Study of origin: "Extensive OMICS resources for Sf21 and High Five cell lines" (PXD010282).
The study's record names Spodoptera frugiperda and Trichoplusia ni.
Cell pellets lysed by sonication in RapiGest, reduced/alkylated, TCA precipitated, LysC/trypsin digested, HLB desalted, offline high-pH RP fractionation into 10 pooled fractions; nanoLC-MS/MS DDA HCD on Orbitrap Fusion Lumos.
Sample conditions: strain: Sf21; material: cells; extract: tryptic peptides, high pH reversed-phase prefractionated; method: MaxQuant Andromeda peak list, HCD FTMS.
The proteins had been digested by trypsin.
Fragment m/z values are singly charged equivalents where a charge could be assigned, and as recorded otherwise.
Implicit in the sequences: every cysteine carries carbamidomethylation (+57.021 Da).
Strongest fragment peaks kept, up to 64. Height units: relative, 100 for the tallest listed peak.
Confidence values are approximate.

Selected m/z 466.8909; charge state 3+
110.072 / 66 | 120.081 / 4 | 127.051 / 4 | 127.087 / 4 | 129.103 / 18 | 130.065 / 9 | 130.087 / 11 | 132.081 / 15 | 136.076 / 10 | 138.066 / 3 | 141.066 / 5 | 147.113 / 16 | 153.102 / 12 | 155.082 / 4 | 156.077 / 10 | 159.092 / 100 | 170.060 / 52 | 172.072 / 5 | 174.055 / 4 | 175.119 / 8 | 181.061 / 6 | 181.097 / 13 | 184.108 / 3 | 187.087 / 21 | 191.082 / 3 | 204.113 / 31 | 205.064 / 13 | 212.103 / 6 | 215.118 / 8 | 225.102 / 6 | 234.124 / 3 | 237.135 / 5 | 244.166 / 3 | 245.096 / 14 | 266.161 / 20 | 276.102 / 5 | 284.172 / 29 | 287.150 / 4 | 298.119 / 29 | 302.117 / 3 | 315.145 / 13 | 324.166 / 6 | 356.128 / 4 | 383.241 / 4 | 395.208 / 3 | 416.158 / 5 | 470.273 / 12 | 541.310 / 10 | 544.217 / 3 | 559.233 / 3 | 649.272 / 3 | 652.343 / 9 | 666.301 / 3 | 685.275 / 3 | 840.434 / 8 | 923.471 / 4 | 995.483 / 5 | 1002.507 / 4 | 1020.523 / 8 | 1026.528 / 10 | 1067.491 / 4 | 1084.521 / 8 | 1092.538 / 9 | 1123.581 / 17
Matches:
- WQPM[Oxidation]GNQASVHK: very high
Chemical formula: C60H91N19O18S
Precursor mass error: -0.1 ppm
Stretches of unproven order: W1-Q2, P3-M4, G5-Q7
Matched peaks: 159.092 (immonium W) | 110.072 (immonium H) | 284.172 (y2+) | 298.119 (b2-NH3+) | 266.161 (y2-H2O+) | 129.103 (y1-H2O+) | 147.113 (y1+) | 245.096 (int PM[Oxidation]) | 205.064 (int M[Oxidation]G) | 315.145 (b2+) | 470.273 (y4+) | 130.087 (y1-NH3+) | 541.310 (y5+) | 652.343 (y6-NH3+) | 840.434 (y8+) | 1020.523 (y10-CH4SO+) | 1084.521 (y10+) | 324.166 (int SVH) | 416.158 (int PM[Oxidation]GN) | 172.072 (int GN) | 237.135 (int VH) | 383.241 (y3+) | 923.471 (y9-CH4SO+) | 287.150 (a2+) | 1067.491 (y10-NH3+) | 559.233 (b4+) | 302.117 (int PM[Oxidation]G) | 544.217 (int PM[Oxidation]GNQ) | 666.301 (b6-CH4SO+)